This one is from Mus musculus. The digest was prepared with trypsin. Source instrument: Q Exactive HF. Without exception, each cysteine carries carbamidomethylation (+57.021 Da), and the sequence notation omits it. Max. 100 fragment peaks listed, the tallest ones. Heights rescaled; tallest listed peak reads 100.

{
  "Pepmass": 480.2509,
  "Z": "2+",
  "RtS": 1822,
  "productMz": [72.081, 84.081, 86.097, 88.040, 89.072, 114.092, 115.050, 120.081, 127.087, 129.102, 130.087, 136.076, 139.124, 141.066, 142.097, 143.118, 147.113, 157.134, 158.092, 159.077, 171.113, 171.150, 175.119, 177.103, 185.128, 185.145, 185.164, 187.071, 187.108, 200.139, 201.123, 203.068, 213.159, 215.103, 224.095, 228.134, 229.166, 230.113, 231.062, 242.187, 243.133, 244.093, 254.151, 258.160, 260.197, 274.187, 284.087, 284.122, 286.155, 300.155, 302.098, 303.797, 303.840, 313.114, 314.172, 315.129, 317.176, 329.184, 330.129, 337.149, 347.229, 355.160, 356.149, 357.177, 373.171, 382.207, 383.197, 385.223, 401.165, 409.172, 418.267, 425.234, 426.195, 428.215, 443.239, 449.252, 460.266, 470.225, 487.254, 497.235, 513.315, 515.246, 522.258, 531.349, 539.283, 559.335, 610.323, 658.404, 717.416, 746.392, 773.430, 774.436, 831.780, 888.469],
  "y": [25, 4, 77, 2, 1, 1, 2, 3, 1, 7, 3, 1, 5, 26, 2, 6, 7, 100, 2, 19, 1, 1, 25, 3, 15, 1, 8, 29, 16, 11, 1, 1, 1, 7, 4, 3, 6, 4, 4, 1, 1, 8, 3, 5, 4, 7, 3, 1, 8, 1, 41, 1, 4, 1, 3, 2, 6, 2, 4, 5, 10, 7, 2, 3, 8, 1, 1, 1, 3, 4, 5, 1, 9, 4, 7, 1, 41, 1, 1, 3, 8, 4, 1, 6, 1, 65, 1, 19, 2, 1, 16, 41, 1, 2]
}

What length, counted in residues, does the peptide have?
Length: 8 residues.

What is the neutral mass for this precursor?
Evaluating 2 × (m/z − 1.00728) gives 958.487 Da.

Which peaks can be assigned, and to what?
m/z 175.119: y(1)
m/z 274.187: y(2)
m/z 460.266: y(3)
m/z 559.335: y(4)
m/z 658.404: y(5)
m/z 773.430: y(6)
m/z 187.071: b(2)
m/z 302.098: b(3)
m/z 401.165: b(4)
m/z 158.092: y(1)-NH3
m/z 443.239: y(3)-NH3
m/z 284.087: b(3)-H2O
m/z 159.077: a(2)
m/z 373.171: a(4)
m/z 314.172: int(DVV)
m/z 330.129: int(DDV)
m/z 385.223: int(VVW)
m/z 72.081: Imm-V
m/z 88.040: Imm-D

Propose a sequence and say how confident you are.
ADDVVWVR
Estimated probability: 99%

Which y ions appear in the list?
y1, y2, y3, y4, y5 and y6.

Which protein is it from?
Aspartate--tRNA ligase, cytoplasmic (Dars1, Q922B2), residues 56 to 63.

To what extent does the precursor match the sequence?
The calculated value is m/z 480.2509, and the resulting error is 0.0 ppm.

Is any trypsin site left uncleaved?
No missed sites.